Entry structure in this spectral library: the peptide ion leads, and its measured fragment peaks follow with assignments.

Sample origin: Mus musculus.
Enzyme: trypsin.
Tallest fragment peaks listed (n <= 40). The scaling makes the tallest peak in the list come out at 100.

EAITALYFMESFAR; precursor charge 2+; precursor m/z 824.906
m/z = 101.071, RelativeIntensity = 23;
m/z = 102.055, RelativeIntensity = 15, label = a1;
m/z = 110.072, RelativeIntensity = 22;
m/z = 120.081, RelativeIntensity = 63, label = immonium F;
m/z = 129.102, RelativeIntensity = 36;
m/z = 136.076, RelativeIntensity = 61, label = immonium Y;
m/z = 147.112, RelativeIntensity = 18;
m/z = 173.092, RelativeIntensity = 18, label = a2;
m/z = 173.129, RelativeIntensity = 24;
m/z = 175.119, RelativeIntensity = 45, label = y1;
m/z = 185.165, RelativeIntensity = 20;
m/z = 201.087, RelativeIntensity = 42, label = b2;
m/z = 201.123, RelativeIntensity = 17;
m/z = 213.160, RelativeIntensity = 15;
m/z = 215.140, RelativeIntensity = 20, label = IT internal;
m/z = 228.134, RelativeIntensity = 18;
m/z = 268.165, RelativeIntensity = 22;
m/z = 341.219, RelativeIntensity = 21;
m/z = 355.162, RelativeIntensity = 14;
m/z = 369.224, RelativeIntensity = 41;
m/z = 379.198, RelativeIntensity = 19;
m/z = 397.210, RelativeIntensity = 18, label = b4-H2O;
m/z = 468.246, RelativeIntensity = 16, label = b5-H2O;
m/z = 480.259, RelativeIntensity = 21, label = y4;
m/z = 635.342, RelativeIntensity = 27;
m/z = 676.344, RelativeIntensity = 15;
m/z = 740.336, RelativeIntensity = 21, label = y6;
m/z = 840.492, RelativeIntensity = 24;
m/z = 887.406, RelativeIntensity = 55, label = y7;
m/z = 945.015, RelativeIntensity = 16;
m/z = 1035.565, RelativeIntensity = 15;
m/z = 1050.469, RelativeIntensity = 100, label = y8;
m/z = 1106.606, RelativeIntensity = 14;
m/z = 1163.555, RelativeIntensity = 62, label = y9;
m/z = 1175.609, RelativeIntensity = 14;
m/z = 1207.662, RelativeIntensity = 28;
m/z = 1208.667, RelativeIntensity = 33;
m/z = 1234.591, RelativeIntensity = 29, label = y10;
m/z = 1307.724, RelativeIntensity = 20;
m/z = 1335.639, RelativeIntensity = 42, label = y11
Probability correct: 99%

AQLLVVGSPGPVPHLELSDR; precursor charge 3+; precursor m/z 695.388
m/z = 101.072, RelativeIntensity = 11, label = immonium Q;
m/z = 102.055, RelativeIntensity = 14, label = immonium E;
m/z = 120.081, RelativeIntensity = 18;
m/z = 129.102, RelativeIntensity = 25;
m/z = 136.076, RelativeIntensity = 29;
m/z = 169.133, RelativeIntensity = 11;
m/z = 175.119, RelativeIntensity = 26, label = y1;
m/z = 183.076, RelativeIntensity = 19, label = b2-NH3;
m/z = 199.180, RelativeIntensity = 10, label = LL-CO internal;
m/z = 200.103, RelativeIntensity = 98, label = b2;
m/z = 227.103, RelativeIntensity = 11;
m/z = 227.175, RelativeIntensity = 20, label = LL internal;
m/z = 237.122, RelativeIntensity = 14, label = y4-NH3²⁺;
m/z = 313.186, RelativeIntensity = 67, label = b3;
m/z = 323.207, RelativeIntensity = 19;
m/z = 326.244, RelativeIntensity = 10, label = LLV internal;
m/z = 328.160, RelativeIntensity = 13;
m/z = 351.203, RelativeIntensity = 22, label = PGPV internal;
m/z = 426.269, RelativeIntensity = 14, label = b4;
m/z = 483.754, RelativeIntensity = 25, label = y8²⁺;
m/z = 512.289, RelativeIntensity = 12;
m/z = 525.340, RelativeIntensity = 11, label = b5;
m/z = 610.322, RelativeIntensity = 12, label = y11²⁺;
m/z = 619.305, RelativeIntensity = 10, label = y5;
m/z = 647.790, RelativeIntensity = 11;
m/z = 655.313, RelativeIntensity = 23;
m/z = 658.851, RelativeIntensity = 100, label = y12²⁺;
m/z = 702.366, RelativeIntensity = 12, label = y13²⁺;
m/z = 721.870, RelativeIntensity = 13, label = y14-H2O²⁺;
m/z = 730.874, RelativeIntensity = 17, label = y14²⁺;
m/z = 753.335, RelativeIntensity = 11;
m/z = 753.828, RelativeIntensity = 15;
m/z = 780.410, RelativeIntensity = 24, label = y15²⁺;
m/z = 826.402, RelativeIntensity = 25;
m/z = 833.469, RelativeIntensity = 10;
m/z = 939.494, RelativeIntensity = 18;
m/z = 966.500, RelativeIntensity = 98, label = y8;
m/z = 1162.617, RelativeIntensity = 16, label = y10;
m/z = 1219.654, RelativeIntensity = 12, label = y11;
m/z = 1316.693, RelativeIntensity = 26, label = y12
Probability correct: 99%

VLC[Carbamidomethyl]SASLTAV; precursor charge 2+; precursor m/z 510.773
m/z = 110.072, RelativeIntensity = 33;
m/z = 118.086, RelativeIntensity = 100, label = y1;
m/z = 120.081, RelativeIntensity = 40;
m/z = 129.102, RelativeIntensity = 51;
m/z = 130.086, RelativeIntensity = 15;
m/z = 133.043, RelativeIntensity = 26, label = immonium C(cam);
m/z = 136.076, RelativeIntensity = 42;
m/z = 143.118, RelativeIntensity = 28;
m/z = 145.097, RelativeIntensity = 23;
m/z = 147.113, RelativeIntensity = 24;
m/z = 157.133, RelativeIntensity = 26;
m/z = 159.091, RelativeIntensity = 15;
m/z = 173.092, RelativeIntensity = 36;
m/z = 173.128, RelativeIntensity = 43;
m/z = 175.119, RelativeIntensity = 28;
m/z = 185.128, RelativeIntensity = 15;
m/z = 185.165, RelativeIntensity = 82, label = a2;
m/z = 189.123, RelativeIntensity = 96, label = y2;
m/z = 197.128, RelativeIntensity = 16;
m/z = 201.123, RelativeIntensity = 20;
m/z = 213.159, RelativeIntensity = 41, label = b2;
m/z = 244.165, RelativeIntensity = 13;
m/z = 284.159, RelativeIntensity = 14;
m/z = 284.196, RelativeIntensity = 15;
m/z = 300.156, RelativeIntensity = 15;
m/z = 301.096, RelativeIntensity = 16, label = C[Carbamidomethyl]SA-H2O internal;
m/z = 319.106, RelativeIntensity = 18, label = C[Carbamidomethyl]SA internal;
m/z = 373.189, RelativeIntensity = 21, label = b3;
m/z = 388.129, RelativeIntensity = 15;
m/z = 407.709, RelativeIntensity = 24;
m/z = 531.259, RelativeIntensity = 15, label = b5;
m/z = 582.272, RelativeIntensity = 14;
m/z = 600.279, RelativeIntensity = 23, label = b6-H2O;
m/z = 602.258, RelativeIntensity = 14;
m/z = 608.341, RelativeIntensity = 17;
m/z = 618.289, RelativeIntensity = 22, label = b6;
m/z = 635.828, RelativeIntensity = 17;
m/z = 814.407, RelativeIntensity = 13, label = b8-H2O;
m/z = 836.450, RelativeIntensity = 22;
m/z = 907.487, RelativeIntensity = 18
Probability correct: 99%

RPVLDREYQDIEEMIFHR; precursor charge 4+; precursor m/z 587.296
m/z = 102.055, RelativeIntensity = 19, label = immonium E;
m/z = 104.053, RelativeIntensity = 14, label = immonium M;
m/z = 110.072, RelativeIntensity = 6, label = immonium H;
m/z = 120.081, RelativeIntensity = 14, label = immonium F;
m/z = 136.076, RelativeIntensity = 8, label = immonium Y;
m/z = 157.109, RelativeIntensity = 4, label = y1-H2O;
m/z = 175.119, RelativeIntensity = 23, label = y1;
m/z = 186.124, RelativeIntensity = 7;
m/z = 201.123, RelativeIntensity = 3;
m/z = 217.137, RelativeIntensity = 4;
m/z = 230.126, RelativeIntensity = 5, label = y3²⁺;
m/z = 285.134, RelativeIntensity = 3, label = FH internal;
m/z = 295.150, RelativeIntensity = 3, label = y2-NH3;
m/z = 312.178, RelativeIntensity = 13, label = y2;
m/z = 352.192, RelativeIntensity = 4, label = y5²⁺;
m/z = 407.710, RelativeIntensity = 3;
m/z = 459.246, RelativeIntensity = 54, label = y3;
m/z = 488.258, RelativeIntensity = 5;
m/z = 515.272, RelativeIntensity = 6, label = b8²⁺;
m/z = 523.795, RelativeIntensity = 3;
m/z = 572.330, RelativeIntensity = 33, label = y4;
m/z = 579.305, RelativeIntensity = 11, label = b9²⁺;
m/z = 581.342, RelativeIntensity = 5, label = b5;
m/z = 600.826, RelativeIntensity = 5;
m/z = 628.310, RelativeIntensity = 9, label = b10-NH3²⁺;
m/z = 636.820, RelativeIntensity = 100, label = b10²⁺;
m/z = 693.362, RelativeIntensity = 20, label = b11²⁺;
m/z = 703.370, RelativeIntensity = 23, label = y5;
m/z = 743.884, RelativeIntensity = 6;
m/z = 749.372, RelativeIntensity = 3, label = b12-NH3²⁺;
m/z = 757.883, RelativeIntensity = 33, label = b12²⁺;
m/z = 808.407, RelativeIntensity = 12;
m/z = 813.403, RelativeIntensity = 5, label = b13-H2O²⁺;
m/z = 813.899, RelativeIntensity = 6, label = b13-NH3²⁺;
m/z = 822.404, RelativeIntensity = 49, label = b13²⁺;
m/z = 832.412, RelativeIntensity = 17, label = y6;
m/z = 873.923, RelativeIntensity = 6;
m/z = 887.924, RelativeIntensity = 19, label = b14²⁺;
m/z = 944.465, RelativeIntensity = 5, label = b15²⁺;
m/z = 961.457, RelativeIntensity = 10, label = y7
Probability correct: 99%

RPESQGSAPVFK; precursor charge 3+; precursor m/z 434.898
m/z = 101.071, RelativeIntensity = 15, label = immonium Q;
m/z = 102.056, RelativeIntensity = 9, label = immonium E;
m/z = 120.081, RelativeIntensity = 45, label = immonium F;
m/z = 129.066, RelativeIntensity = 11;
m/z = 129.102, RelativeIntensity = 28, label = y1-H2O;
m/z = 130.086, RelativeIntensity = 9, label = y1-NH3;
m/z = 147.113, RelativeIntensity = 26, label = y1;
m/z = 169.134, RelativeIntensity = 24;
m/z = 175.119, RelativeIntensity = 17;
m/z = 197.128, RelativeIntensity = 32, label = y3²⁺;
m/z = 198.087, RelativeIntensity = 11;
m/z = 233.165, RelativeIntensity = 29;
m/z = 245.654, RelativeIntensity = 37, label = y4²⁺;
m/z = 254.161, RelativeIntensity = 55, label = b2;
m/z = 276.170, RelativeIntensity = 12, label = y2-H2O;
m/z = 294.181, RelativeIntensity = 71, label = y2;
m/z = 344.196, RelativeIntensity = 17, label = y7-H2O²⁺;
m/z = 365.192, RelativeIntensity = 11, label = b3-H2O;
m/z = 375.681, RelativeIntensity = 9;
m/z = 383.203, RelativeIntensity = 42, label = b3;
m/z = 384.201, RelativeIntensity = 9;
m/z = 393.252, RelativeIntensity = 14, label = y3;
m/z = 442.239, RelativeIntensity = 9, label = a4;
m/z = 452.224, RelativeIntensity = 26, label = b4-H2O;
m/z = 469.250, RelativeIntensity = 24;
m/z = 470.236, RelativeIntensity = 33, label = b4;
m/z = 487.262, RelativeIntensity = 48;
m/z = 490.302, RelativeIntensity = 100, label = y4;
m/z = 536.228, RelativeIntensity = 13;
m/z = 561.339, RelativeIntensity = 16, label = y5;
m/z = 598.296, RelativeIntensity = 14, label = b5;
m/z = 607.261, RelativeIntensity = 29;
m/z = 608.262, RelativeIntensity = 51;
m/z = 648.375, RelativeIntensity = 16, label = y6;
m/z = 655.312, RelativeIntensity = 17, label = b6;
m/z = 705.391, RelativeIntensity = 42, label = y7;
m/z = 707.308, RelativeIntensity = 12;
m/z = 724.330, RelativeIntensity = 13, label = b7-H2O;
m/z = 725.319, RelativeIntensity = 13, label = b7-NH3;
m/z = 755.330, RelativeIntensity = 19
Probability correct: 99%

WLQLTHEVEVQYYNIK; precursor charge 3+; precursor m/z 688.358
m/z = 101.071, RelativeIntensity = 25, label = immonium Q;
m/z = 102.055, RelativeIntensity = 15, label = immonium E;
m/z = 110.072, RelativeIntensity = 25, label = immonium H;
m/z = 120.081, RelativeIntensity = 39;
m/z = 129.102, RelativeIntensity = 53, label = y1-H2O;
m/z = 130.065, RelativeIntensity = 22;
m/z = 130.086, RelativeIntensity = 17, label = y1-NH3;
m/z = 132.081, RelativeIntensity = 26;
m/z = 136.076, RelativeIntensity = 65, label = immonium Y;
m/z = 147.113, RelativeIntensity = 35, label = y1;
m/z = 159.092, RelativeIntensity = 100, label = immonium W;
m/z = 170.060, RelativeIntensity = 53;
m/z = 187.144, RelativeIntensity = 18;
m/z = 190.053, RelativeIntensity = 45;
m/z = 200.142, RelativeIntensity = 29;
m/z = 242.148, RelativeIntensity = 14, label = LQ internal;
m/z = 255.149, RelativeIntensity = 53;
m/z = 260.196, RelativeIntensity = 15, label = y2;
m/z = 272.175, RelativeIntensity = 92, label = a2;
m/z = 283.144, RelativeIntensity = 24;
m/z = 300.171, RelativeIntensity = 15, label = b2;
m/z = 374.240, RelativeIntensity = 21, label = y3;
m/z = 446.218, RelativeIntensity = 13, label = b7-NH3²⁺;
m/z = 537.303, RelativeIntensity = 24, label = y4;
m/z = 537.762, RelativeIntensity = 21;
m/z = 700.365, RelativeIntensity = 34, label = y5;
m/z = 711.353, RelativeIntensity = 14, label = y11²⁺;
m/z = 811.395, RelativeIntensity = 15, label = y6-NH3;
m/z = 828.425, RelativeIntensity = 24, label = y6;
m/z = 863.389, RelativeIntensity = 16;
m/z = 873.445, RelativeIntensity = 16, label = y14-H2O²⁺;
m/z = 873.945, RelativeIntensity = 30, label = y14-NH3²⁺;
m/z = 927.493, RelativeIntensity = 17, label = y7;
m/z = 938.994, RelativeIntensity = 14, label = y15²⁺;
m/z = 939.498, RelativeIntensity = 18, label = y15²⁺ isotope;
m/z = 1035.585, RelativeIntensity = 13;
m/z = 1056.534, RelativeIntensity = 23, label = y8;
m/z = 1074.514, RelativeIntensity = 24;
m/z = 1155.600, RelativeIntensity = 18, label = y9;
m/z = 1284.639, RelativeIntensity = 15, label = y10
Probability correct: 99%